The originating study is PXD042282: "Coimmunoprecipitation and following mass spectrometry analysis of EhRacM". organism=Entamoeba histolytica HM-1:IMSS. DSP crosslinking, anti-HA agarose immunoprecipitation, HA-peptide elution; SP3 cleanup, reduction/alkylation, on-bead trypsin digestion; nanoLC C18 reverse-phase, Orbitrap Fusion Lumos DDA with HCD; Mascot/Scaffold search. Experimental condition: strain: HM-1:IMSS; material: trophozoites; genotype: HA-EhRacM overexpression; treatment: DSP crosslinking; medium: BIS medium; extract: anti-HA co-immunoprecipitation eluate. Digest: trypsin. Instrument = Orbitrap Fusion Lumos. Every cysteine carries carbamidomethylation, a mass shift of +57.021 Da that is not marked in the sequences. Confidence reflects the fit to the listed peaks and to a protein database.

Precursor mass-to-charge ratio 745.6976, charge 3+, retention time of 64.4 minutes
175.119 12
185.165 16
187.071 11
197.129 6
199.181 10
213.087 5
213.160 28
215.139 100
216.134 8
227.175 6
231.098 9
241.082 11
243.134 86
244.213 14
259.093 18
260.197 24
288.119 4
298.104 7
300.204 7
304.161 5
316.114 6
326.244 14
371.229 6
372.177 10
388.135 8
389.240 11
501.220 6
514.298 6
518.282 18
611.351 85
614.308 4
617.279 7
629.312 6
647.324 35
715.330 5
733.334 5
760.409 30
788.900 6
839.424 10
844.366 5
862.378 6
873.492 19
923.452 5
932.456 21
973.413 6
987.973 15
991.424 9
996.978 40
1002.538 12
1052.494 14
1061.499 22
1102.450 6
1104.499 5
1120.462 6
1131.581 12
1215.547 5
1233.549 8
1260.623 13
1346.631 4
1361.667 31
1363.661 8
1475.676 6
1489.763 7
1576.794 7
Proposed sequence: IEEGETSKTEEELIEEELK (very high, 99%)
Formula: C94H155N21O41; Monoisotopic mass: 2234.0689 Da; Error: +0.9 ppm; Cleavages seen: 16 of 18; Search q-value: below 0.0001; Protein: 90 kDa heat shock protein, putative (EHI_163480, C4M3S9)
Annotation:
175.119 12 ?
185.165 16 ?
187.071 11 int. EG
197.129 6 ?
199.181 10 int. LI-CO
213.087 5 int. ET-H2O
213.160 28 ?
215.139 100 a2
216.134 8 int. SK
227.175 6 int. LI
231.098 9 int. ET
241.082 11 int. EE-H2O
243.134 86 b2
244.213 14 ?
259.093 18 int. EE
260.197 24 y2
288.119 4 int. GET
298.104 7 int. EEG-H2O
300.204 7 ?
304.161 5 ?
316.114 6 int. EEG
326.244 14 ?
371.229 6 y3-H2O
372.177 10 b3
388.135 8 int. EEE
389.240 11 y3
501.220 6 int. EEEL
514.298 6 ?
518.282 18 y4
611.351 85 ?
614.308 4 ?
617.279 7 b11 2+
629.312 6 y5-H2O
647.324 35 y5
715.330 5 ?
733.334 5 ?
760.409 30 y6
788.900 6 y13 2+
839.424 10 y14 2+
844.366 5 ?
862.378 6 ?
873.492 19 y7
923.452 5 y16-H2O 2+
932.456 21 y16 2+
973.413 6 ?
987.973 15 y17-H2O 2+
991.424 9 ?
996.978 40 y17 2+
1002.538 12 y8
1052.494 14 y18-H2O 2+
1061.499 22 y18 2+
1102.450 6 ?
1104.499 5 b10
1120.462 6 ?
1131.581 12 y9
1215.547 5 b11-H2O
1233.549 8 b11
1260.623 13 y10
1346.631 4 ?
1361.667 31 y11
1363.661 8 ?
1475.676 6 b13
1489.763 7 y12
1576.794 7 y13